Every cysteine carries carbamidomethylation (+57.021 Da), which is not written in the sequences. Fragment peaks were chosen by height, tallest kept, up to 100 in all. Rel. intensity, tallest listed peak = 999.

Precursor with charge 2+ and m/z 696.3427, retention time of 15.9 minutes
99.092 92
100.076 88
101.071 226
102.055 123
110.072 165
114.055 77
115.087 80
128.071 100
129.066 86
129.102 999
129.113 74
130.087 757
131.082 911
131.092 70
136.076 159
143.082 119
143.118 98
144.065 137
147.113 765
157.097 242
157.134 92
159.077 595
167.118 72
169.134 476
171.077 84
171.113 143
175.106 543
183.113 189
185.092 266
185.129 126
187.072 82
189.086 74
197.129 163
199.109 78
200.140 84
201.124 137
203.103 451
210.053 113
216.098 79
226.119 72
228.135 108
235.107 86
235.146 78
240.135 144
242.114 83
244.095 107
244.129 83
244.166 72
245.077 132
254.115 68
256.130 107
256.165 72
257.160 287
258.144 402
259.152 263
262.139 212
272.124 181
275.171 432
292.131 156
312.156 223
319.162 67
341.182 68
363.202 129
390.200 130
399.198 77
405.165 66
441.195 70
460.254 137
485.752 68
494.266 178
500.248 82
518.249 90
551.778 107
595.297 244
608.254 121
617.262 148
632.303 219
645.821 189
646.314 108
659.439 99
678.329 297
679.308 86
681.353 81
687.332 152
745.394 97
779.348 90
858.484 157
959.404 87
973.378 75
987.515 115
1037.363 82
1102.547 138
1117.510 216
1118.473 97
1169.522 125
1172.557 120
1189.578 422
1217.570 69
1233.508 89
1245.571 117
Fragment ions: Q immonium 101.071; E immonium 102.055; y1-H2O 129.102; R immonium 129.113; y1-NH3 130.087; y1 147.113; a2 175.106; b2-H2O 185.092; b2 203.103; y2-H2O 257.160; y2-NH3 258.144; a3 262.139; b3-H2O 272.124; y2 275.171; b4 405.165; y4 460.254; y8-NH3++ 485.752; y8++ 494.266; y9++ 551.778; y10++ 595.297; y11++ 645.821; prec-H2O++ 687.332; y6 745.394; y7 858.484; y8 987.515; y9 1102.547; b10 1117.510; y10-NH3 1172.557; y10 1189.578; a11 1217.570; b11 1245.571
Best hit: TTSDELREGQQK, probability 99%
Mods: none
Formula: C55H94N18O24
Theoretical neutral mass: 1390.6688 Da
Share of listed intensity explained: 47%
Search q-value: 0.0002
Neutral mass: 1390.671 Da

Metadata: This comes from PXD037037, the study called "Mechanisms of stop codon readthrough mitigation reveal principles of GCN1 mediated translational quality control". Organisms in this study: Caenorhabditis elegans and Homo sapiens. The digesting enzyme was trypsin. Instrument used: Q Exactive HF. Fragmentation used: HCD.